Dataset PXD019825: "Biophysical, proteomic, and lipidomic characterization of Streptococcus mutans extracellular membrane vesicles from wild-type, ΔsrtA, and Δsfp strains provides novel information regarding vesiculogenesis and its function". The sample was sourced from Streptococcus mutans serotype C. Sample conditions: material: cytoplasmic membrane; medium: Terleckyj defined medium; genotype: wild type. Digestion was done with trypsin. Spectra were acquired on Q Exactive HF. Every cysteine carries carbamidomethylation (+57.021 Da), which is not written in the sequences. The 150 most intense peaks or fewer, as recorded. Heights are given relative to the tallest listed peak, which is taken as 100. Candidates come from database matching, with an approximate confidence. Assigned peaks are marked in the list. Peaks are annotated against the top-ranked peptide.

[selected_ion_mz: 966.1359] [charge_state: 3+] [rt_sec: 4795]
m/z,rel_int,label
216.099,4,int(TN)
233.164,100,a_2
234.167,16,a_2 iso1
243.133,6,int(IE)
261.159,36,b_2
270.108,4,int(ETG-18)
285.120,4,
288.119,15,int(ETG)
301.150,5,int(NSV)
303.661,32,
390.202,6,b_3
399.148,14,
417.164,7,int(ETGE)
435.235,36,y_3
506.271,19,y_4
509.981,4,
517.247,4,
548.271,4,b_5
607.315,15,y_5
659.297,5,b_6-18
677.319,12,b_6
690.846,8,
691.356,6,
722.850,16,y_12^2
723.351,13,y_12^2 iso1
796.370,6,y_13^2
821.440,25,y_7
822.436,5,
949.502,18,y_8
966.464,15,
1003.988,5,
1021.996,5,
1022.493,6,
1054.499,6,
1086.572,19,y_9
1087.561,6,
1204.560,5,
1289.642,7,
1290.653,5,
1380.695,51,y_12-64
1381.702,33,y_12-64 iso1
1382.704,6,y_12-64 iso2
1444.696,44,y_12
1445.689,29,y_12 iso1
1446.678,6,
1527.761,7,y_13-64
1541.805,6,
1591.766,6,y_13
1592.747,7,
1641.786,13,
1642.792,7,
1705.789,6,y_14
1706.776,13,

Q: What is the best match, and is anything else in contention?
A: FIETGEITNSVNFPNM[Oxidation]HQTLTAPYR
Match probability: 0.99

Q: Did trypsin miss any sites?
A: Zero missed sites.

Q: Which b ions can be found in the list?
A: b2, b3, b5 and b6.